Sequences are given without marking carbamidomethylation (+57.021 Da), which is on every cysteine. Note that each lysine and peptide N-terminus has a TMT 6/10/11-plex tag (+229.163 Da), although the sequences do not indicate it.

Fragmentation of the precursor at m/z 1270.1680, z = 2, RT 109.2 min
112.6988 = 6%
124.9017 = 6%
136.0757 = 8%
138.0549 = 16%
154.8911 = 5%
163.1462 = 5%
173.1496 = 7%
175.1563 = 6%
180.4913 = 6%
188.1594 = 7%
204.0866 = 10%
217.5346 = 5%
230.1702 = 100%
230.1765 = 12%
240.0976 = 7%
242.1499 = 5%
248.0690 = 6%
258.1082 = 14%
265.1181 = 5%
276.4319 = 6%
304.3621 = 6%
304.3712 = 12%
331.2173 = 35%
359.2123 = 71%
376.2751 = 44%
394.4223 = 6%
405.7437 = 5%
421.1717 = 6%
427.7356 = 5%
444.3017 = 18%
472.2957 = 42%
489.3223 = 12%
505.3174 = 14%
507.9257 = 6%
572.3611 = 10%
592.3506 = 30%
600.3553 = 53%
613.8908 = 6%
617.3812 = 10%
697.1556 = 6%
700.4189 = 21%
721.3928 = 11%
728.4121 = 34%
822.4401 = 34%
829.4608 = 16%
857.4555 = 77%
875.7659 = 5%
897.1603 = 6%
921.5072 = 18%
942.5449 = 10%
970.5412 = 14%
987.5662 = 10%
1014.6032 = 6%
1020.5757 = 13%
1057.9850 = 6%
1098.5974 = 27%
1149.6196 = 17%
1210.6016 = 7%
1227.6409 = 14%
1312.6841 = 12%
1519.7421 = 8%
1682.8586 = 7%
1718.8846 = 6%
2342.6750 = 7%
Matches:
- ELQQELQEYEVVTESEK (very strong)
Chemical formula: C105[13C]8H181N23[15N]2O40 | Error: +4.2 ppm | Protein match: Synapse-associated protein 1 (SYAP1, Q96A49) | Species: Homo sapiens | Precursor neutral mass: 2538.321 Da | Stretches of unproven order: none
Fragment ions:
230.1702  cleaved tag
857.4555  b5
359.2123  b1
600.3553  b3
376.2751  y1
472.2957  b2
331.2173  a1
728.4121  b4
822.4401  y5
592.3506  y3
1098.5974  b7
700.4189  a4
921.5072  y6
444.3017  a2
1149.6196  y8
829.4608  a5
258.1082  QE internal
970.5412  b6
1227.6409  b8
505.3174  y2
1020.5757  y7
1312.6841  y9
721.3928  y4
572.3611  a3
942.5449  a6
136.0757  imm. Y
1519.7421  b10
1682.8586  y12
240.0976  QE-H2O internal
421.1717  QEY internal
242.1499  LQ internal

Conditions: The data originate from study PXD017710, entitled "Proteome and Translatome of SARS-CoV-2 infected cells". The sample was prepared from Homo sapiens. Protein cleavage by trypsin. Spectra from Q Exactive HF, fragmentation method HCD.